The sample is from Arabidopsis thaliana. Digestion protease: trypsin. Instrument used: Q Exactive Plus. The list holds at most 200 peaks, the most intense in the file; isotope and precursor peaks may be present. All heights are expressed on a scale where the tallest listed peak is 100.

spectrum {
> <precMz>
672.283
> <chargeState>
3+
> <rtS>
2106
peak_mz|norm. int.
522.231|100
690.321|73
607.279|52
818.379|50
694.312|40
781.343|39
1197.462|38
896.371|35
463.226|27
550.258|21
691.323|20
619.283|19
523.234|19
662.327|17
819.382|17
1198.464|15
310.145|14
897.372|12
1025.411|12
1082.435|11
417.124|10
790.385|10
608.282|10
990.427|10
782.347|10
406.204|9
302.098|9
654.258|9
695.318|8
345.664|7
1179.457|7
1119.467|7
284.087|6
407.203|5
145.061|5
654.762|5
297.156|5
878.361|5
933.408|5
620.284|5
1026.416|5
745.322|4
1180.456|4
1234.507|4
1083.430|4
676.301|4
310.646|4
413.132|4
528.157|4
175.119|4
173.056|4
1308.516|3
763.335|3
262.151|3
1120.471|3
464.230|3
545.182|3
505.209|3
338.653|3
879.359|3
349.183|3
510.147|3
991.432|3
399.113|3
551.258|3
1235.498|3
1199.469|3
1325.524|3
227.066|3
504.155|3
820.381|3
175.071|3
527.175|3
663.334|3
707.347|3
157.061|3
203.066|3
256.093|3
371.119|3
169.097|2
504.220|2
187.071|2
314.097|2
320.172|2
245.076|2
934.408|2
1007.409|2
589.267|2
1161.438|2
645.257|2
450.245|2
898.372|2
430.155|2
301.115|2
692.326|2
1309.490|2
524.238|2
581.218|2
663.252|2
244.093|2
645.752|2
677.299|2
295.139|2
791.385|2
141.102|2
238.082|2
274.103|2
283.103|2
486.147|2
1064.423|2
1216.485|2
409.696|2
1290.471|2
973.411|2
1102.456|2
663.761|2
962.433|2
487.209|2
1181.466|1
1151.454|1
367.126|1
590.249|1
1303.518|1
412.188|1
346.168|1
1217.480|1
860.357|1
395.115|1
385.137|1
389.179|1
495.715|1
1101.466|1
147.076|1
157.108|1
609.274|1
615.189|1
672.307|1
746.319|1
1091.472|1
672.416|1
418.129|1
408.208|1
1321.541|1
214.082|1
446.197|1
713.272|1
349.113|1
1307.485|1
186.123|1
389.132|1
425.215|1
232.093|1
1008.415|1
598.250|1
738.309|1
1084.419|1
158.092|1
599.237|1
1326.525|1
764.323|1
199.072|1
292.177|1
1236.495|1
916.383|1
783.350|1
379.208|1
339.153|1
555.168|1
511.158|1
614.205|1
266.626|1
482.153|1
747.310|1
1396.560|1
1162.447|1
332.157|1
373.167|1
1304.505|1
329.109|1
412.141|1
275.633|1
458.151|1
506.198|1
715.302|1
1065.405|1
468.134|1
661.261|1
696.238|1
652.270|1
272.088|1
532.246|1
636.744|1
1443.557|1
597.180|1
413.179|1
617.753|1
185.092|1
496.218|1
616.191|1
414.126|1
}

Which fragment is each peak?
mz,ion
522.231,b4
690.321,b6
607.279,y7
818.379,b7
694.312,y8
781.343,y9
1197.462,y13
896.371,y10
463.226,y5
550.258,y6
691.323,b6 isotope
619.283,b5
523.234,b4 isotope
662.327,a6
819.382,b7 isotope
1198.464,y13 isotope
310.145,b5^2
897.372,y10 isotope
1025.411,y11
1082.435,y12
417.124,N[Deamidated]GED internal
790.385,a7
608.282,y7 isotope
990.427,b9
782.347,y9 isotope
406.204,y4
302.098,N[Deamidated]GE internal
654.258,y14-H2O^2
695.318,y8 isotope
345.664,b6^2
1179.457,y13-H2O
1119.467,b10
284.087,N[Deamidated]GE-H2O internal
407.203,y4 isotope
145.061,SG internal
654.762,y14-H2O^2 isotope
297.156,PAQ internal
878.361,y10-H2O
933.408,b8
620.284,b5 isotope
1026.416,y11 isotope
1180.456,y13-H2O isotope
1234.507,b11
1083.430,y12 isotope
676.301,y8-H2O
310.646,b5^2 isotope
175.119,y1
173.056,N[Deamidated]G internal
763.335,y9-H2O
262.151,y2
1120.471,b10 isotope
464.230,y5 isotope
505.209,b4-NH3
338.653,y8-H2O^2
879.359,y10-H2O isotope
349.183,y3
991.432,b9 isotope
551.258,y6 isotope
1199.469,y13 2nd isotope
1325.524,y14
227.066,ED-H2O internal
820.381,b7 2nd isotope
175.071,SS internal
663.334,a6 isotope
157.061,SS-H2O internal
203.066,SD internal
169.097,PA internal
504.220,b4-H2O
187.071,GE internal
320.172,b2
245.076,ED internal
934.408,b8 isotope
1007.409,y11-H2O
589.267,y7-H2O
898.372,y10 2nd isotope
430.155,QN[Deamidated]GE internal
301.115,QN[Deamidated]G internal
692.326,b6 2nd isotope
524.238,b4 2nd isotope
244.093,QN[Deamidated] internal
677.299,y8-H2O isotope
295.139,y7-H2O^2
791.385,a7 isotope
141.102,PA-CO internal
1064.423,y12-H2O
1216.485,b11-H2O
409.696,b7^2
962.433,a9
487.209,b9-NH3^2
1181.466,y13-H2O 2nd isotope
590.249,y7-NH3
1303.518,b12-H2O
346.168,b6^2 isotope
1217.480,b11-H2O isotope
389.179,y4-NH3
495.715,b9^2
1101.466,b10-H2O
147.076,SS-CO internal
157.108,y1-H2O
1091.472,a10
418.129,N[Deamidated]GED internal isotope
408.208,y4 2nd isotope
1321.541,b12
214.082,SSG-H2O internal
446.197,y5-NH3
389.132,GEDS internal
232.093,SSG internal
1008.415,y11-H2O isotope
598.250,PAQN[Deamidated]GE internal
738.309,y16-H2O^2
158.092,y1-NH3
599.237,y13^2
1326.525,y14 isotope
764.323,y9-NH3
292.177,a2
916.383,b8-NH3
783.350,y9 2nd isotope
379.208,a3
339.153,y8-H2O^2 isotope
266.626,y6-H2O^2
747.310,y16^2
1396.560,y15
332.157,y3-NH3
1304.505,b12-NH3
275.633,y6^2
1065.405,y12-NH3
652.270,b12-H2O^2
532.246,y6-H2O
617.753,b11^2
496.218,b9^2 isotope

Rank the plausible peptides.
* RYSDPAQN[Deamidated]GEDSSGSGGSSR, 99%

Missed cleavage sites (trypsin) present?
1 found, after R1.

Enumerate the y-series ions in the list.
y1, y2, y3, y4, y5, y6, y7, y8, y9, y10, y11, y12, y13, y14, y15 and y16.

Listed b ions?
b2, b4, b5, b6, b7, b8, b9, b10, b11 and b12.

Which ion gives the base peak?
Ion b4 is the peak at m/z 522.231: the first 4 residues (RYSD), charge 1+.